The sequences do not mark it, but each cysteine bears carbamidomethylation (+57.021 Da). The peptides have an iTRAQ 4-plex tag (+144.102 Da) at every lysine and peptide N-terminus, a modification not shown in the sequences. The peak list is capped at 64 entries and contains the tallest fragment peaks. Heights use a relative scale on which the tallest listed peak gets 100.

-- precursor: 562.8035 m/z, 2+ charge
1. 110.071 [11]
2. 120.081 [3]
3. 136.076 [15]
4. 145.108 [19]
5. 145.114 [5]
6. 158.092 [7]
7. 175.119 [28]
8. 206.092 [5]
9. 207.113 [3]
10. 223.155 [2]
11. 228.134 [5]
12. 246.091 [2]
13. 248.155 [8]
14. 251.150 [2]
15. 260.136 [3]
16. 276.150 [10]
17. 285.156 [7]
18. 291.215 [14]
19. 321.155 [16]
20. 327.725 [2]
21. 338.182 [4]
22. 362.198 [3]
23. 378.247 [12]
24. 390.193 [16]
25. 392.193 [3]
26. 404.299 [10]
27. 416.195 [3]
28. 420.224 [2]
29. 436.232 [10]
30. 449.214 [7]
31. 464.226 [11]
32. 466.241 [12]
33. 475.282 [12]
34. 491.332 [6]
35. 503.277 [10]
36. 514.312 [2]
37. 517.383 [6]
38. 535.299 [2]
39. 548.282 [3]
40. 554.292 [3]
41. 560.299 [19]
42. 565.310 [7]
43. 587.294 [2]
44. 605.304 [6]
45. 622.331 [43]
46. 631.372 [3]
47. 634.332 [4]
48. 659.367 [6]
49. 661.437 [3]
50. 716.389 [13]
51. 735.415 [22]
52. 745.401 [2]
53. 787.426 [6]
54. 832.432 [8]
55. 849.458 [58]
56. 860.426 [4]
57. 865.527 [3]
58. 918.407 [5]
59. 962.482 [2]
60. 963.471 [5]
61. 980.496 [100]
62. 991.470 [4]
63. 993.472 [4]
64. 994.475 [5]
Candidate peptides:
1. MNLGVGAYR (0.99)
Mods: only the fixed ones; Monoisotopic mass: 1123.5930 Da; Error: -0.5 ppm; Matched intensity: 59%; Backbone bonds with an ion: 8 of 8; Protein: Aspartate aminotransferase, mitochondrial (Got2, P05202); Species: Mus musculus; Order not shown by the fragments: none
Marked peaks: [(136.076, "imm Y"), (145.108, "whole tag"), (158.092, "y1-17"), (175.119, "y1"), (228.134, "int. NL"), (248.155, "a1"), (276.150, "b1"), (285.156, "int. NLG"), (321.155, "y2-17"), (338.182, "y2"), (362.198, "a2"), (390.193, "b2"), (392.193, "y3-17"), (449.214, "y4-17"), (466.241, "y4"), (475.282, "a3"), (503.277, "b3"), (548.282, "y5-17"), (554.292, "precursor-17^2+"), (560.299, "b4"), (565.310, "y5"), (605.304, "y6-17"), (622.331, "y6"), (631.372, "a5"), (659.367, "b5"), (716.389, "b6"), (735.415, "y7"), (787.426, "b7"), (832.432, "y8-17"), (849.458, "y8")]

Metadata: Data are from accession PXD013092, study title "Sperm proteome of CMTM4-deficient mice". Sample origin: Mus musculus. The sample: material: sperm; itraq mix: Cmtm4 knockout and wild type. Cleavage enzyme: trypsin. Instrument for these spectra: Q Exactive.